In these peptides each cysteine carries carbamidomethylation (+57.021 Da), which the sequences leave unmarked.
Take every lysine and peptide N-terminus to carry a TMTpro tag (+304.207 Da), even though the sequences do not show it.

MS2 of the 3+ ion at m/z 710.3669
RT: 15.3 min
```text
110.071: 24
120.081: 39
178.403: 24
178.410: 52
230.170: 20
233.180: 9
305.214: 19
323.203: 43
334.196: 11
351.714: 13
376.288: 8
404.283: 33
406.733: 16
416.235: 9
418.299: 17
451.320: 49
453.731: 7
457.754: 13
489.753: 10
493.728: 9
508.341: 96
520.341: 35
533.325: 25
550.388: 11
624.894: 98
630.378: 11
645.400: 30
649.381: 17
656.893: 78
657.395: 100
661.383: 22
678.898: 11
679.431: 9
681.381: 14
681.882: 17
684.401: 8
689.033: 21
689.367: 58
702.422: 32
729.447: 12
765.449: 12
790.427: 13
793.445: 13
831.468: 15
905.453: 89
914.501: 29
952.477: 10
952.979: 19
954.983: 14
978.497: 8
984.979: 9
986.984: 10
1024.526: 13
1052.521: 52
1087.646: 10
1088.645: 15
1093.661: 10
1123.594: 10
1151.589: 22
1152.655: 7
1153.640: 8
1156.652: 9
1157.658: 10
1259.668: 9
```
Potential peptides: {"VEQEDFVM[+15.9949]EGHGK": "99%"}
Modified residues: oxidation on M8
Formula: C80[13C]14H147N19[15N]4O30S
Calculated mass: 2128.0756 Da
Share of listed intensity explained: 48%
Backbone bonds with an ion: 12 of 12
Protein: Isoform 3 of Trinucleotide repeat-containing gene 6B protein (TNRC6B, Q9UPQ9-2)
Taxon: Homo sapiens
Observed mass: 2128.079 Da
Assignments:
```text
110.071: 24 = immonium H
120.081: 39 = immonium F
178.403: 24 = none
178.410: 52 = none
230.170: 20 = none
233.180: 9 = none
305.214: 19 = cleaved tag
323.203: 43 = y3^2+
334.196: 11 = none
351.714: 13 = y4^2+
376.288: 8 = a1
404.283: 33 = b1
406.733: 16 = none
416.235: 9 = y5^2+
418.299: 17 = none
451.320: 49 = y1
453.731: 7 = none
457.754: 13 = y6-CH4SO^2+
489.753: 10 = y6^2+
493.728: 9 = none
508.341: 96 = y2
520.341: 35 = none
533.325: 25 = b2
550.388: 11 = none
624.894: 98 = none
630.378: 11 = none
645.400: 30 = y3
649.381: 17 = none
656.893: 78 = none
657.395: 100 = none
661.383: 22 = b3
678.898: 11 = none
679.431: 9 = none
681.381: 14 = none
681.882: 17 = none
684.401: 8 = none
689.033: 21 = precursor-CH4SO^3+
689.367: 58 = none
702.422: 32 = y4
729.447: 12 = none
765.449: 12 = none
790.427: 13 = b4
793.445: 13 = none
831.468: 15 = y5
905.453: 89 = b5
914.501: 29 = y6-CH4SO
952.477: 10 = none
952.979: 19 = none
954.983: 14 = none
978.497: 8 = y6
984.979: 9 = none
986.984: 10 = none
1024.526: 13 = a6
1052.521: 52 = b6
1087.646: 10 = none
1088.645: 15 = none
1093.661: 10 = none
1123.594: 10 = a7
1151.589: 22 = b7
1152.655: 7 = none
1153.640: 8 = none
1156.652: 9 = none
1157.658: 10 = none
1259.668: 9 = none
```

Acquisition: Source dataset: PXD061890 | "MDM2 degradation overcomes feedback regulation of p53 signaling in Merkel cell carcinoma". Species of origin: Homo sapiens. The study tests whether degrading MDM2 (KTX-049, KT-253) activates p53 more potently than inhibiting it (DS-3032) in Merkel cell carcinoma. In this dataset, virus-positive MCC cell lines MKL-1 and WaGa were treated in triplicate with DMSO, KTX-049 or DS-3032 for 1 or 24 h. Their proteomes were profiled by TMT multiplexing, with each run being one fraction of a cell-line plex. Digestion was done with trypsin. For these measurements the instrument was Orbitrap Fusion Lumos and fragmentation was done by HCD.